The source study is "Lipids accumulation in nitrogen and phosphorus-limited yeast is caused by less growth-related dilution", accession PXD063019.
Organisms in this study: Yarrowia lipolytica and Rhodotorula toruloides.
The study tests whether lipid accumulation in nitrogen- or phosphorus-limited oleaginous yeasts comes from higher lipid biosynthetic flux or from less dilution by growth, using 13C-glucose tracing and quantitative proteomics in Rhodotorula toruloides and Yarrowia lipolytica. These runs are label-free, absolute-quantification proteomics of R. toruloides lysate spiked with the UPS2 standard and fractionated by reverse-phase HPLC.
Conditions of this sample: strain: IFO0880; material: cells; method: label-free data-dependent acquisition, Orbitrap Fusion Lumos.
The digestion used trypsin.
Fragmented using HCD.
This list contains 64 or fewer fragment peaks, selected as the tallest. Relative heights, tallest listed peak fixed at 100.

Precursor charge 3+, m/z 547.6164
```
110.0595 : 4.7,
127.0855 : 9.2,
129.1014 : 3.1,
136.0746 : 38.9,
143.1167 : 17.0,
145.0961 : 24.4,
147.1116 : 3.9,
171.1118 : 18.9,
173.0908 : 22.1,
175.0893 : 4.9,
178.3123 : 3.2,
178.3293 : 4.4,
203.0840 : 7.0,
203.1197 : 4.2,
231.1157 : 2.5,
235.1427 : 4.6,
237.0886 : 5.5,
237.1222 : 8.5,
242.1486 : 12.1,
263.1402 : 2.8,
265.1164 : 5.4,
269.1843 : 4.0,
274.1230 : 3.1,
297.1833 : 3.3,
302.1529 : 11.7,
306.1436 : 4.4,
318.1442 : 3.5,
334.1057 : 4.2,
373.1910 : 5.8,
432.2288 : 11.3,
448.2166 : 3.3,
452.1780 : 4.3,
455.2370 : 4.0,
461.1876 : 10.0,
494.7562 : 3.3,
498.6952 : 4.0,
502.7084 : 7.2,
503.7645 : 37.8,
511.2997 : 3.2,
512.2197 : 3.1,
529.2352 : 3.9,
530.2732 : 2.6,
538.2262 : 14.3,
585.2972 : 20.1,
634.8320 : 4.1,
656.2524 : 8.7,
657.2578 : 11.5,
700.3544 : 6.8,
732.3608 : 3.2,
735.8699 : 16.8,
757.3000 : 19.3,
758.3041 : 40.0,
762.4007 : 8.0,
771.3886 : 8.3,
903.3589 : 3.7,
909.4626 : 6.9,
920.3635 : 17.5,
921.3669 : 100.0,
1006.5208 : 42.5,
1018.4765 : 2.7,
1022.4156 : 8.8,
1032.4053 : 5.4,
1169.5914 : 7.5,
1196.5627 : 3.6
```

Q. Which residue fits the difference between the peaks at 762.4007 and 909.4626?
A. The gap amounts to 147.0619; the matching residue is phenylalanine (F) at residue mass 147.0684.

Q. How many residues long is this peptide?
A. Peptide length = 15 residues.

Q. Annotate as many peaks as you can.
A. y1 (147.1116), y4 (511.2997), y7 (762.4007), y8 (909.4626), y8^2+ (455.2370), y9 (1006.5208), y9^2+ (503.7645), y10 (1169.5914), y10^2+ (585.2972), y11^2+ (634.8320), y12^2+ (700.3544), y13^2+ (735.8699), y14^2+ (771.3886), b2 (171.1118), b3 (242.1486), b4 (373.1910), y1-18 (129.1014), a2 (143.1167), int. AAM (274.1230), int. AMV (302.1529), Y immonium (136.0746)

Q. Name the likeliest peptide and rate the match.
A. VAAMVYPFGGHHVQK
Confidence: confident

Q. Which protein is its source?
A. ATP citrate synthase (Rt10032_c10g4086, A0A511KI61, Rhodotorula toruloides), residues 591 to 605 (shared; other genes: 3).

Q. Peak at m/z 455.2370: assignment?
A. m/z 455.2370 corresponds to y8^2+, i.e. the last 8 residues (FGGHHVQK), charge 2+.